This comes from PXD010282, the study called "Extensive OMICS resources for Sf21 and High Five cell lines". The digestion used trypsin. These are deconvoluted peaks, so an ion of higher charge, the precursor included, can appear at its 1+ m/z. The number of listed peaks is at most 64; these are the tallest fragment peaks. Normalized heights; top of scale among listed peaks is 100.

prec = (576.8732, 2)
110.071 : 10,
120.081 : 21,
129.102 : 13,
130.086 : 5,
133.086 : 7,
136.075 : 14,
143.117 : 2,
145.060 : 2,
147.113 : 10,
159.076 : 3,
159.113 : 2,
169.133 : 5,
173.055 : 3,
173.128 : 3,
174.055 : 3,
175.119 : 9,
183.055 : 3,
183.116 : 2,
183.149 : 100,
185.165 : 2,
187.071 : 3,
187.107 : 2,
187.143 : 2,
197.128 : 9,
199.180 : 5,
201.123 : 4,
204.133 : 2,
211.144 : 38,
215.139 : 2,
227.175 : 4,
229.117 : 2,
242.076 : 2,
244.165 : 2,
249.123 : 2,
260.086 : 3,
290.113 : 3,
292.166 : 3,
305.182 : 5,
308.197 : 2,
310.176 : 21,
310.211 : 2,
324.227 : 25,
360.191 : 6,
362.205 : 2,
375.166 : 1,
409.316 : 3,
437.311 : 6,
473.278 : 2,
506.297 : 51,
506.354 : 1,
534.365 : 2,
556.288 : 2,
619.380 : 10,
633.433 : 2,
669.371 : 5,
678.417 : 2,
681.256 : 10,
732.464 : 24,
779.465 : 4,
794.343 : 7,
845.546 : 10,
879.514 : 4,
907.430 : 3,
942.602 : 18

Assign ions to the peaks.
y1 +K 147.113, y2 +Y 310.176, y4 +PV 506.297, y5 +L 619.380, y6 +L 732.464, y7 +I 845.546, y8 +P 942.602, b2 +PL 211.144, b3 +P 308.197, b5 +IL 534.365, y1-H2O 129.102, y1-NH3 130.086, y2-H2O 292.166, a2 183.149, int. PV-CO 169.133, int. PV 197.128, int. IL-CO 199.180, int. IL 227.175, int. LPV 310.211, int. LPI 324.227, int. PVY 360.191, int. LPIL 437.311, int. LPVY 473.278, int. PILLPV 633.433, imm. Y 136.075

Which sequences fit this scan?
PLPILLPVYK
Probability correct: 99%

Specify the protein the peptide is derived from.
Glycerol-3-phosphate dehydrogenase (SFRICE_013357, A0A2H1VKH5, Spodoptera frugiperda), residues 153 to 162; number of other genes with the same peptide: 2.

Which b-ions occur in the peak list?
b2, b3 and b5.

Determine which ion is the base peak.
That's a2 at m/z 183.149, in other words the first 2 residues (PL), charge 1+, minus CO.